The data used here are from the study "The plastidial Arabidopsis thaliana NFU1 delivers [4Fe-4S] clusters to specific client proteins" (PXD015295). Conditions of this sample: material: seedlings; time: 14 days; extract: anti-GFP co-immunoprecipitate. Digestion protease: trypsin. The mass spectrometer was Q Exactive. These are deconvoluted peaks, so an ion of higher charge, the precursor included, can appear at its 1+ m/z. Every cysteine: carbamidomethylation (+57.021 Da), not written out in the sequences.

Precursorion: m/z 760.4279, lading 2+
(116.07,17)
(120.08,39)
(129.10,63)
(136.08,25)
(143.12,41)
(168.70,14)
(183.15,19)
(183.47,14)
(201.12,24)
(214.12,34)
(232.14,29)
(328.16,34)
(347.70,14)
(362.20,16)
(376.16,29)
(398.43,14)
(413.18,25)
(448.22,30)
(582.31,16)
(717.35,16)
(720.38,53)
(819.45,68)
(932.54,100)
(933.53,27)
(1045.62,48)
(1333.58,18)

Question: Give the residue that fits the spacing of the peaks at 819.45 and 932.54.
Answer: Subtraction gives 113.09, which matches the residue mass of leucine or isoleucine (L/I) (113.08).

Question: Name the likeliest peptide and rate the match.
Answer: VNNFILVTSLGTNK, very strong

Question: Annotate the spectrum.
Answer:
| m/z | ion |
|---|---|
| 932.54 | y9 |
| 819.45 | y8 |
| 129.10 | y1-H2O |
| 720.38 | y7 |
| 1045.62 | y10 |
| 120.08 | imm. F |
| 214.12 | b2 |
| 328.16 | b3 |
| 376.16 | int(NNF) |
| 362.20 | y3 |

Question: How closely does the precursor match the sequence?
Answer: Calc. m/z 760.4276, error +0.4 ppm.

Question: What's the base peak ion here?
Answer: m/z 932.54 is identified as y9, representing the last 9 residues (LVTSLGTNK), charge 1+.